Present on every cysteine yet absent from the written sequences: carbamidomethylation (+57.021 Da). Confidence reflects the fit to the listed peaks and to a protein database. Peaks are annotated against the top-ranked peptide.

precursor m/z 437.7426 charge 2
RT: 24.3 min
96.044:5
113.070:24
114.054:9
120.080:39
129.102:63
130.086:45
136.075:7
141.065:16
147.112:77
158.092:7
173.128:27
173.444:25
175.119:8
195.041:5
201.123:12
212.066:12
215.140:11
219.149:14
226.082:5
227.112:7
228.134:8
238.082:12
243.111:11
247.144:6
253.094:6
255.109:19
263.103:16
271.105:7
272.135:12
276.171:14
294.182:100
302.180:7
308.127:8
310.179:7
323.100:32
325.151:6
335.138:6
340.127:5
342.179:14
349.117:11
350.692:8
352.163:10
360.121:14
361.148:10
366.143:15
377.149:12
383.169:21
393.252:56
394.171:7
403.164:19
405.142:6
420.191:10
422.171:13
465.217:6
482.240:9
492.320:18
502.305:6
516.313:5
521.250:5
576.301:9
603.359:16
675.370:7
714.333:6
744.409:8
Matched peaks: 147.11 y1, 294.18 y2, 393.25 y3, 492.32 y4, 141.07 b1, 255.11 b2, 383.17 b3, 482.24 b4, 129.10 y1-H2O, 130.09 y1-NH3, 276.17 y2-H2O, 603.36 y5-NH3, 302.18 y5-NH3^2+, 238.08 b2-NH3, 366.14 b3-NH3, 465.22 b4-NH3, 113.07 a1, 227.11 a2, 219.15 int VF-CO, 228.13 int QV, 243.11 int NQ, 247.14 int VF, 342.18 int NQV, 120.08 Imm-F
Proposed peptide: [+26.0157]-NNQVVFK
How sure: 85%
Monoisotopic mass: 873.4709 Da
Precursor error: -0.2 ppm
Bond coverage: 6 of 6
Measured neutral mass: 873.471 Da
Order taken from the database: none

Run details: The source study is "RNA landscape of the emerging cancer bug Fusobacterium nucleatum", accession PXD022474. Species of origin: Fusobacterium nucleatum subsp. nucleatum ATCC 23726. Sample details: strain: ATCC 23726. Digestion: trypsin. Instrument: Orbitrap Fusion (fragmentation by HCD).